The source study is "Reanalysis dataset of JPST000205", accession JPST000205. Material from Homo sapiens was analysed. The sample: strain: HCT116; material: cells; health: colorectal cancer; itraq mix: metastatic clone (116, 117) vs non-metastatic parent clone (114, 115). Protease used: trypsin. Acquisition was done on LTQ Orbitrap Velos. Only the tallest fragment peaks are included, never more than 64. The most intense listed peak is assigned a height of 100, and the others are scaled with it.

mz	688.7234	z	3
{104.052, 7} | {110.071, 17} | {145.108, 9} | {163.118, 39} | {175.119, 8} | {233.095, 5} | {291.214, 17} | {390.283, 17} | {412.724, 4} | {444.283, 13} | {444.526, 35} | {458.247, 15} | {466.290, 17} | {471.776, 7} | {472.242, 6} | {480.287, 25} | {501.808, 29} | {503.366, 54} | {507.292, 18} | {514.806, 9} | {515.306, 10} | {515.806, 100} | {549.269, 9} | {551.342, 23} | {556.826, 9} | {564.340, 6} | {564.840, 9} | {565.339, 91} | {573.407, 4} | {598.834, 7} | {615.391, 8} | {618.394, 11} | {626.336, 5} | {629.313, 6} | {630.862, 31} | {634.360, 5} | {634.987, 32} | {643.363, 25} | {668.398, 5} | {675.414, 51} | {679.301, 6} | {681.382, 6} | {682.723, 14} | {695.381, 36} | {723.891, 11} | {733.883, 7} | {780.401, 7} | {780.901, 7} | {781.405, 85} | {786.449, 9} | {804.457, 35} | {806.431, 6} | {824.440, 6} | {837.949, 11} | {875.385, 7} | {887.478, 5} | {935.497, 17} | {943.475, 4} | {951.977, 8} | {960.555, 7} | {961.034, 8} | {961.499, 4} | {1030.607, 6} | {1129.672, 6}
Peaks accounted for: immonium M 104.052 | tag ion 145.108 | y1 291.214 | y2 390.283 | b6-NH3 2+ 471.776 | b6 2+ 480.287 | y3 503.366 | b7-NH3 2+ 507.292 | b7 2+ 515.806 | b8-NH3 2+ 556.826 | b8 2+ 565.339 | b2 573.407 | y4 618.394 | b9 2+ 630.862 | y5 675.414 | p-H2O 3+ 682.723 | b10 2+ 695.381 | b11 2+ 723.891 | b12 2+ 781.405 | y6-H2O 786.449 | y6 804.457 | y14 2+ 824.440 | b13 2+ 837.949 | b14 2+ 887.478 | y7 935.497 | b7 1030.607 | b8 1129.672
Likeliest peptide: [iTRAQ4plex]-K[iTRAQ4plex]RPASMAVMEGDLVK[iTRAQ4plex]
Certainty: 99%
Could also be: nothing close
Mods: an iTRAQ 4-plex tag on the N-terminus, an iTRAQ 4-plex tag on K1 and an iTRAQ 4-plex tag on K15
Calculated monoisotopic mass: 2063.1597 Da
Share of listed intensity explained: 62%
Cleavages seen: 11 of 14
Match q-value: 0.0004